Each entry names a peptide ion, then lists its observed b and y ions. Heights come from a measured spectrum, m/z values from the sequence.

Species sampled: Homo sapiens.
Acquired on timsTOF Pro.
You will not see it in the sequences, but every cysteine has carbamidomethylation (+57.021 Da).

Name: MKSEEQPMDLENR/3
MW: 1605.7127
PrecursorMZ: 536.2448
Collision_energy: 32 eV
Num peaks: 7
418.204 62 y(3)
531.289 20 y(4)
646.315 100 y(5)
733.319 63 b(6)
738.343 7 y(12) 2+
777.356 44 y(6)
874.409 38 y(7)

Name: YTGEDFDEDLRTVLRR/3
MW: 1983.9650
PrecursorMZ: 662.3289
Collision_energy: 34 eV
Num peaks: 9
265.118 5 b(2)
457.306 50 y(7) 2+
514.820 68 y(8) 2+
636.855 56 y(10) 2+
644.420 16 y(5)
710.389 51 y(11) 2+
767.902 47 y(12) 2+
860.934 100 y(14) 2+
911.458 33 y(15) 2+

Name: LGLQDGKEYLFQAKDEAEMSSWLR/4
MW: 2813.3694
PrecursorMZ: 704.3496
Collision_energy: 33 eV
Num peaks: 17
324.677 100 y(5) 2+
474.282 48 y(3)
561.314 30 y(4)
648.346 53 y(5)
711.838 72 y(12) 2+
775.867 68 y(13) 2+
779.387 44 y(6)
841.441 46 b(8)
849.401 84 y(14) 2+
905.943 63 y(15) 2+
908.429 7 y(7)
953.981 72 b(17) 2+
1004.505 16 b(9)
1018.502 61 b(18) 2+
1084.022 49 b(19) 2+
1117.589 30 b(10)
1223.536 16 y(10)

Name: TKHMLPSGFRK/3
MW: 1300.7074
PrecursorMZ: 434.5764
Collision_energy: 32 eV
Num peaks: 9
303.214 17 y(2)
367.209 34 b(3)
450.282 55 y(3)
498.249 39 b(4)
507.304 42 y(4)
578.308 29 b(10) 2+
594.336 100 y(5)
691.389 20 y(6)
935.513 5 y(8)

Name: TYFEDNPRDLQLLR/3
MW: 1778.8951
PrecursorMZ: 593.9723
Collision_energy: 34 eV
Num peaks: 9
401.287 58 y(3)
505.809 42 y(8) 2+
562.830 57 y(9) 2+
620.344 100 y(10) 2+
642.430 56 y(5)
684.865 68 y(11) 2+
757.457 34 y(6)
758.399 53 y(12) 2+
839.931 44 y(13) 2+

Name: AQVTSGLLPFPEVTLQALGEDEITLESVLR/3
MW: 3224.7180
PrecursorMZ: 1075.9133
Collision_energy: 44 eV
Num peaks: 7
603.346 96 y(5)
770.441 75 b(8)
930.562 64 y(8)
1014.562 61 b(10)
1058.063 100 y(19) 2+
1059.604 59 y(9)
1360.695 65 y(12)

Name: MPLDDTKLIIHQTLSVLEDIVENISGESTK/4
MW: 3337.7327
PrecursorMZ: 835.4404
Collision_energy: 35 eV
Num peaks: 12
335.193 56 y(3)
482.733 14 y(9) 2+
608.289 100 y(6)
721.373 42 y(7)
835.416 32 y(8)
853.961 92 b(15) 2+
903.495 50 b(16) 2+
960.037 44 b(17) 2+
964.458 37 y(9)
1027.549 52 b(9)
1063.527 30 y(10)
1138.614 55 b(20) 2+

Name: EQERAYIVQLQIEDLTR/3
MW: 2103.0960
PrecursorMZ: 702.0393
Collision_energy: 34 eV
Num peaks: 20
389.251 19 y(3)
445.722 85 b(7) 2+
495.256 97 b(8) 2+
504.278 60 y(4)
543.252 73 b(4)
558.306 42 y(9) 2+
559.285 77 b(9) 2+
633.320 100 y(5)
736.399 84 b(12) 2+
746.404 60 y(6)
777.353 52 b(6)
858.434 37 b(14) 2+
874.463 45 y(7)
890.437 43 b(7)
987.547 44 y(8)
989.505 61 b(8)
1115.605 59 y(9)
1117.564 36 b(9)
1214.674 8 y(10)
1230.648 42 b(10)

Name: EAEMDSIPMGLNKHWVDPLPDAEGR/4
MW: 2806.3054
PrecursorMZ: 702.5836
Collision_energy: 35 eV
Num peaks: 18
322.654 53 y(6) 2+
330.130 50 b(3)
432.220 36 y(4)
547.247 87 y(5)
576.197 79 b(5)
644.300 100 y(6)
663.229 50 b(6)
760.386 86 y(13) 2+
776.313 63 b(7)
817.408 69 y(14) 2+
854.437 71 y(8)
870.398 75 b(15) 2+
873.950 73 y(15) 2+
902.460 74 y(16) 2+
1016.507 64 y(18) 2+
1068.532 57 y(10)
1254.611 35 y(11)
1391.670 97 y(12)

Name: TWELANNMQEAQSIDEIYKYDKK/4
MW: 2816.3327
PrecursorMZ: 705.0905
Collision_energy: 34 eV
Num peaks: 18
288.134 41 b(2)
417.177 62 b(3)
530.261 64 b(4)
553.298 25 y(4)
601.298 76 b(5)
601.309 79 y(9) 2+
681.393 51 y(5)
701.367 72 y(11) 2+
715.341 60 b(6)
765.396 64 y(12) 2+
800.914 58 y(13) 2+
829.384 21 b(7)
844.456 39 y(6)
929.465 86 y(15) 2+
957.540 59 y(7)
1144.547 100 y(19) 2+
1201.610 16 y(9)
1401.726 45 y(11)

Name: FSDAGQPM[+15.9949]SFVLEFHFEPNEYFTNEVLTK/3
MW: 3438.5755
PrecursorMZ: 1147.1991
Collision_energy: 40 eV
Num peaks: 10
350.135 66 b(3)
421.172 42 b(4)
606.252 100 b(6)
703.398 36 y(6)
850.340 41 b(8)
934.447 32 y(15) 2+
993.441 88 b(17) 2+
1007.981 80 y(16) 2+
1296.593 36 b(12)
1417.673 25 y(23) 2+

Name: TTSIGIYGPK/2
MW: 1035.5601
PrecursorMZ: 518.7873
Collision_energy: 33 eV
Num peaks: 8
244.166 100 y(2)
301.187 65 y(3)
464.250 57 y(4)
577.334 69 y(5)
634.356 91 y(6)
747.440 60 y(7)
834.472 77 y(8)
935.520 50 y(9)

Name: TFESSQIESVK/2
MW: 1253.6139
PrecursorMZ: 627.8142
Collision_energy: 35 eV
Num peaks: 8
378.166 80 b(3)
462.256 62 y(4)
575.340 95 y(5)
703.398 80 y(6)
790.430 46 y(7)
877.463 71 y(8)
922.415 57 b(8)
1006.505 100 y(9)

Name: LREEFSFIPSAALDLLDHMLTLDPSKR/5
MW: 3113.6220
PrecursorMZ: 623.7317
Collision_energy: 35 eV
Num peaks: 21
390.246 100 y(3)
399.235 56 b(3)
487.299 44 y(4)
528.278 8 b(4)
599.324 77 y(10) 2+
602.326 49 y(5)
639.330 50 b(11) 2+
675.346 68 b(5)
713.380 54 y(12) 2+
715.410 40 y(6)
762.378 38 b(6)
816.457 72 y(7)
827.435 48 y(14) 2+
909.446 33 b(7)
919.496 60 y(16) 2+
929.541 52 y(8)
955.014 77 y(17) 2+
998.530 41 y(18) 2+
1022.531 26 b(8)
1060.582 45 y(9)
1197.641 81 y(10)